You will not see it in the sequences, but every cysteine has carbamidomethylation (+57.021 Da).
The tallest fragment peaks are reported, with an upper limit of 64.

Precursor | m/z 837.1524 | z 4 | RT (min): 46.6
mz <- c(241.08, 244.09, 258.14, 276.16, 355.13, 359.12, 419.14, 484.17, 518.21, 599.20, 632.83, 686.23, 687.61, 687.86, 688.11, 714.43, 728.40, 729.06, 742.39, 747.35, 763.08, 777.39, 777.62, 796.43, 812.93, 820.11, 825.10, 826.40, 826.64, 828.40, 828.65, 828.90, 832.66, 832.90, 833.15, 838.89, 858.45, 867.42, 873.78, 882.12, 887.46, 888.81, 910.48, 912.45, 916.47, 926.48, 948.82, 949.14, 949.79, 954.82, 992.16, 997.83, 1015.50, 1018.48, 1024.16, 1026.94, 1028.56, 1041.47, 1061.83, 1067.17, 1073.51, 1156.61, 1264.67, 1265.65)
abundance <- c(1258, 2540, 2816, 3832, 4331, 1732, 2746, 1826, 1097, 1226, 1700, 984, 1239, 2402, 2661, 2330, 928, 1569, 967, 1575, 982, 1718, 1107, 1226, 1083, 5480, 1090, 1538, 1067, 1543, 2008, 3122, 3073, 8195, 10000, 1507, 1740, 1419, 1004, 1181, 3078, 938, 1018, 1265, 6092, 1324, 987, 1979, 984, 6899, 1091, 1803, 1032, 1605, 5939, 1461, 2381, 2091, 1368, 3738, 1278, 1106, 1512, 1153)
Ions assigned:
mz,ion
276.16,y2
747.35,y7
1264.67,y11
632.83,y11 2+
729.06,y19 3+
796.43,y21 3+
820.11,y22 3+
858.45,y23 3+
887.46,y24 3+
916.47,y25 3+
954.82,y26 3+
997.83,y27 3+
241.08,b2
355.13,b3
484.17,b4
599.20,b5
686.23,b6
1041.47,b19 2+
1024.16,b28 3+
1067.17,b29 3+
258.14,y2-H2O
832.66,precursor-H2O 4+
832.90,precursor-NH3 4+
244.09,internal EN
359.12,internal NED
419.14,internal EDSS
833.15,precursor-NH3 4+ iso1
Peptide: (pyro)-QENEDSSDATTPVPRVRTDYVVRPSTGEEK 90%
Formula: C139H221N41O55; Precursor error: +1.4 ppm; Matched intensity: 63%; Cleavages seen: 13 of 29; Organism: Homo sapiens; Neutral mass: 3344.580 Da

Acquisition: The sample under study is from Homo sapiens. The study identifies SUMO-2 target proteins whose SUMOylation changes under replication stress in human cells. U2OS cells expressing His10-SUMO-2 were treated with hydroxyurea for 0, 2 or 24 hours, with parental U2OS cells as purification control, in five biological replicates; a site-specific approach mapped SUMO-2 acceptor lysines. Recorded for this sample: strain: U2OS; treatment: hydroxyurea; time: 24 h; extract: His10-SUMO-2 conjugate purification (denaturing). Digestion enzyme: trypsin. Fragmentation = HCD.